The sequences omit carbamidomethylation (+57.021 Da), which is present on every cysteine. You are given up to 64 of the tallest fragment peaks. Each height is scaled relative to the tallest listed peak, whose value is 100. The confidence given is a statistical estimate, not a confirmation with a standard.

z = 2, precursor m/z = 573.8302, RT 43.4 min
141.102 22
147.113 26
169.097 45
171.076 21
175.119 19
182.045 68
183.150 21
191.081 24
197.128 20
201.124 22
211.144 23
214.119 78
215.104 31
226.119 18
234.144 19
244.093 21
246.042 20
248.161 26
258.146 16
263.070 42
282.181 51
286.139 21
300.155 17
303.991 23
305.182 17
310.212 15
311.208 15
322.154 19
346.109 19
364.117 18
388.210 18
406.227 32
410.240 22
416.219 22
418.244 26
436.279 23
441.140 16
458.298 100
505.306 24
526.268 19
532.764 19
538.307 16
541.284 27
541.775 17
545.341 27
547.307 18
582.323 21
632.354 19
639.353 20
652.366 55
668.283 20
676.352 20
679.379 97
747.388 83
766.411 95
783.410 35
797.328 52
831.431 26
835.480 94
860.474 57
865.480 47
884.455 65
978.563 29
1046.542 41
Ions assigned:
147.11: y1 +K
234.14: y2 +S
582.32: y6
679.38: y7 +P
766.41: y8 +S
865.48: y9 +V
978.56: y10 +L
538.31: y11²⁺ +P
169.10: b2 +AP
282.18: b3 +L
410.24: y4-H2O
141.10: a2
310.21: internal PLV
Proposed sequence: APLVSPPGPPSK
Estimated confidence: almost certain
Mods: none | Formula: C53H87N13O15 | Mass error: +1.2 ppm | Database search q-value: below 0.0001 | Organism: Bos taurus | Residues the ladder does not order: P7-P10

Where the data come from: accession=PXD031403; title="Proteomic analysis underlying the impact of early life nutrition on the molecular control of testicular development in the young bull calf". This one is from Bos taurus. The sample: material: testes parenchyma. The peptides come from proteins digested with trypsin. Instrument: Q Exactive; fragmentation: HCD.